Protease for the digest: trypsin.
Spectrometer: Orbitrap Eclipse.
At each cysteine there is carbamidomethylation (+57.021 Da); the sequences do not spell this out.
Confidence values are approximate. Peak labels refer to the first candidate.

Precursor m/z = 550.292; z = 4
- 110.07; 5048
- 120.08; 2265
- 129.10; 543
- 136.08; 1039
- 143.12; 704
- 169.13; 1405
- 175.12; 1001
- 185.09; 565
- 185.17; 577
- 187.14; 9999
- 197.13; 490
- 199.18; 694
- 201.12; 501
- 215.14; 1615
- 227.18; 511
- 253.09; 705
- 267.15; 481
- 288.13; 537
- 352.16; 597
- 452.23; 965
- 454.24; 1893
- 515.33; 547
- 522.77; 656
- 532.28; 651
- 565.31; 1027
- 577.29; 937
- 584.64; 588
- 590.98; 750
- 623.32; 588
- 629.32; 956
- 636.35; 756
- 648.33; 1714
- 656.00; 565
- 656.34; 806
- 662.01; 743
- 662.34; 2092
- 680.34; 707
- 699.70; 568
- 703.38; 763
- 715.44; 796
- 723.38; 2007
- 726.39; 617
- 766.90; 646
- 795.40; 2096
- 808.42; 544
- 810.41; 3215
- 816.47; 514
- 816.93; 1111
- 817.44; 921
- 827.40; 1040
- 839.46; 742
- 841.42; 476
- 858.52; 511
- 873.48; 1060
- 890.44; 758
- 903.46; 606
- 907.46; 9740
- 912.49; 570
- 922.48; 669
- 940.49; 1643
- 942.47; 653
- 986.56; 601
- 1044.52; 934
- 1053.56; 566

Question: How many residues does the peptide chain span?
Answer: It contains 19 residues.

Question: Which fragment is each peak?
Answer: {"y1+": 175.12, "y3+": 452.23, "y4+": 565.31, "y5+": 636.35, "y6+": 723.38, "y7+": 810.41, "y8+": 907.46, "y8++": 454.24, "y9+": 1044.52, "y9++": 522.77, "y14++": 816.93, "y17+++": 662.01, "y18+++": 699.70, "b2+": 215.14, "b7+": 795.40, "y8-NH3+": 890.44, "b2-H2O+": 197.13, "b15-H2O++": 808.42, "a2+": 187.14, "PS internal": 185.09, "DH internal": 253.09, "VDH internal": 352.16, "imm(H)": 110.07, "imm(F)": 120.08, "imm(Y)": 136.08}

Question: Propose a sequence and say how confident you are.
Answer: TLVDHTQVFLHPSSALYNR, 0.99

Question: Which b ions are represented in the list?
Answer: b2 and b7.